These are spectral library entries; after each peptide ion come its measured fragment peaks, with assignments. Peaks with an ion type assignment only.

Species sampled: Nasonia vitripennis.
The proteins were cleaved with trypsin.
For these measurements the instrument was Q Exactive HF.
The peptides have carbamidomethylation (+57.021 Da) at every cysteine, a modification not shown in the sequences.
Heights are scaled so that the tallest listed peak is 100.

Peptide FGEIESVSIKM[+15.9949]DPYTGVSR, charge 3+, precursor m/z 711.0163
173.129 -> I=11 (SI-CO internal)
175.119 -> I=13 (y1)
177.102 -> I=13 (a2)
187.072 -> I=10 (GE internal)
201.123 -> I=11 (SI internal)
205.097 -> I=43 (b2)
215.139 -> I=17 (EI-CO internal)
243.133 -> I=15 (EI internal)
300.154 -> I=9 (GEI internal)
334.139 -> I=66 (b3)
418.240 -> I=13 (y4)
519.285 -> I=20 (y5)
553.282 -> I=8 (y10-CH4SO^2)
585.286 -> I=15 (y10^2)
682.348 -> I=8 (y6)
685.341 -> I=24 (y12^2)
734.871 -> I=9 (y13^2)
735.378 -> I=10 (y13^2 M+1)
778.388 -> I=33 (y14^2)
779.402 -> I=100 (y7)
810.909 -> I=18 (y15-CH4SO^2)
811.413 -> I=23 (y15-CH4SO^2 M+1)
833.900 -> I=9 (y15-H2O^2)
834.402 -> I=11 (y15-NH3^2)
842.912 -> I=44 (y15^2)
867.459 -> I=14 (y16-CH4SO^2)
890.442 -> I=15 (y16-H2O^2)
894.422 -> I=21 (y8)
899.457 -> I=21 (y16^2)
963.975 -> I=8 (y17^2)
977.460 -> I=13 (y9-CH4SO)
992.490 -> I=23 (y18^2)
1041.470 -> I=16 (y9)
1105.561 -> I=8 (y10-CH4SO)
1169.554 -> I=13 (y10)
Match confidence: 99%

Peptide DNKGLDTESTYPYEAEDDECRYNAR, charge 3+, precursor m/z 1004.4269
230.076 -> I=9 (b2)
340.157 -> I=6 (b3-H2O)
341.146 -> I=9 (b3-NH3)
358.171 -> I=9 (b3)
397.184 -> I=22 (b4-H2O)
398.165 -> I=7 (b4-NH3)
415.192 -> I=22 (b4)
484.718 -> I=26 (y7^2)
500.280 -> I=8 (a5)
511.250 -> I=8 (b5-NH3)
528.276 -> I=40 (b5)
542.234 -> I=20 (y8^2)
626.280 -> I=7 (b6-NH3)
643.302 -> I=34 (b6)
699.784 -> I=18 (y11^2)
885.859 -> I=7 (y14-NH3^2)
894.364 -> I=57 (y14^2)
928.068 -> I=50 (y23^3)
960.421 -> I=10 (b9)
968.435 -> I=9 (y7)
969.438 -> I=10 (y7 M+1)
975.895 -> I=28 (y15^2)
998.748 -> I=60 (precursor-NH3^3)
1026.422 -> I=21 (y16^2)
1026.928 -> I=34 (y16^2 M+1)
1069.936 -> I=65 (y17^2)
1083.454 -> I=11 (y8)
1134.455 -> I=52 (y18^2)
1184.992 -> I=87 (y19^2)
1242.500 -> I=100 (y20^2)
1299.046 -> I=37 (y21^2)
1299.542 -> I=67 (y21^2 M+1)
Match confidence: 98%

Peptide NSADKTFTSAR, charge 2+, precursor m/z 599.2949
84.081 -> I=43 (Imm-K-NH3)
87.056 -> I=4 (a1)
112.087 -> I=4 (Imm-R-NH3)
158.093 -> I=4 (y1-NH3)
174.087 -> I=26 (a2)
175.119 -> I=29 (y1)
184.072 -> I=4 (b2-H2O)
202.082 -> I=49 (b2)
229.134 -> I=5 (y2-NH3)
244.129 -> I=16 (DK internal)
255.108 -> I=15 (b3-H2O)
256.091 -> I=6 (b3-NH3)
273.118 -> I=26 (b3)
333.187 -> I=6 (y3)
371.121 -> I=5 (b4-NH3)
388.144 -> I=15 (b4)
405.726 -> I=12 (y7^2)
434.237 -> I=21 (y4)
463.239 -> I=12 (y8^2)
489.752 -> I=5 (y9-H2O^2)
498.759 -> I=28 (y9^2)
533.269 -> I=14 (y10-H2O^2)
542.274 -> I=47 (y10^2)
581.305 -> I=51 (y5)
590.289 -> I=32 (precursor-H2O^2)
590.783 -> I=78 (precursor-NH3^2)
682.352 -> I=100 (y6)
810.443 -> I=48 (y7)
925.474 -> I=51 (y8)
996.515 -> I=22 (y9)
Match confidence: 99%

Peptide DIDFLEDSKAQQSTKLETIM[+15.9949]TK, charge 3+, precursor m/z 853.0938
200.139 -> I=21 (KA internal)
201.123 -> I=100 (a2)
229.118 -> I=37 (b2)
235.107 -> I=14 (DF-CO internal)
248.159 -> I=10 (y2)
263.103 -> I=12 (DF internal)
344.144 -> I=77 (b3)
376.187 -> I=8 (IDF internal)
395.194 -> I=12 (y3)
463.217 -> I=16 (a4)
491.211 -> I=36 (b4)
604.294 -> I=10 (b5)
609.329 -> I=14 (y5)
738.373 -> I=12 (y6)
739.381 -> I=17 (y13-NH3^2)
747.887 -> I=9 (y13^2)
777.063 -> I=13 (y20^3)
847.429 -> I=16 (precursor-NH3^3)
851.455 -> I=20 (y7)
855.458 -> I=23 (y15^2)
912.968 -> I=26 (y16^2)
945.497 -> I=15 (y17-CH4SO^2)
968.483 -> I=12 (y17-H2O^2)
977.493 -> I=47 (y17^2)
1002.035 -> I=19 (y18-CH4SO^2)
1025.514 -> I=10 (b18^2)
1034.036 -> I=44 (y18^2)
1073.516 -> I=11 (b19-NH3^2)
1107.568 -> I=13 (y19^2)
1133.082 -> I=14 (y20-CH4SO^2)
1134.542 -> I=10 (b10)
1156.570 -> I=8 (y20-NH3^2)
1165.088 -> I=34 (y20^2)
1477.729 -> I=28 (y13-NH3)
Match confidence: 99%